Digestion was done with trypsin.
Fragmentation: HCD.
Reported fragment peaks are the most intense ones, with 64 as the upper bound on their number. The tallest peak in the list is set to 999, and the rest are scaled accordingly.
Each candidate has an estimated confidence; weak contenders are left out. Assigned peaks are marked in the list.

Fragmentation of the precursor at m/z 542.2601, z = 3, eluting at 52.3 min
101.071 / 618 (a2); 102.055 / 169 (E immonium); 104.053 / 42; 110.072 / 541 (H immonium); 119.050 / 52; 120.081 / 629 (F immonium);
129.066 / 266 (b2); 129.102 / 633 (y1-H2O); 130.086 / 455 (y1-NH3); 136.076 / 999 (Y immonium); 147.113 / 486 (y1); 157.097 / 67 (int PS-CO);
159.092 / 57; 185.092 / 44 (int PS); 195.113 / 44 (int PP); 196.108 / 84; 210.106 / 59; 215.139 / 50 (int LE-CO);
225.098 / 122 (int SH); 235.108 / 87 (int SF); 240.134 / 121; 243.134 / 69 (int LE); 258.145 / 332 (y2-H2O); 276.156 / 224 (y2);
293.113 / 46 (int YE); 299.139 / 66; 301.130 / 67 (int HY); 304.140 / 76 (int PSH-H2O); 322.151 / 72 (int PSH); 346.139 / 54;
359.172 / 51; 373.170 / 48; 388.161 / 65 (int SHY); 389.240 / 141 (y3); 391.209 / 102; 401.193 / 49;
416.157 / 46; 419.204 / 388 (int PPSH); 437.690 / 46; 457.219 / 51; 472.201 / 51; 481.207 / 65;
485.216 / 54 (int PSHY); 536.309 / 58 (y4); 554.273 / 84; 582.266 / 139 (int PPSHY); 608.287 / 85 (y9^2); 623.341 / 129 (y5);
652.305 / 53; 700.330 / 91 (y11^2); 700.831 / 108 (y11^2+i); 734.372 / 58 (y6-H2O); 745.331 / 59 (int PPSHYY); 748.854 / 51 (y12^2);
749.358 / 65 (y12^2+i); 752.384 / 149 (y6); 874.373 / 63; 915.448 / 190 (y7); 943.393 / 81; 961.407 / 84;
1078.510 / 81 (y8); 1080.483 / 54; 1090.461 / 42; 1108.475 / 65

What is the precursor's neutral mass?
It is 1623.758 Da, since (m/z − 1.00728) × 3 gives that value.

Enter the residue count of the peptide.
It contains 14 residues.

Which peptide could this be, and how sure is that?
GAPPSHYYESFLEK (high)

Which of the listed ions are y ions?
y1, y2, y3, y4, y5, y6, y7, y8, y9, y11 and y12.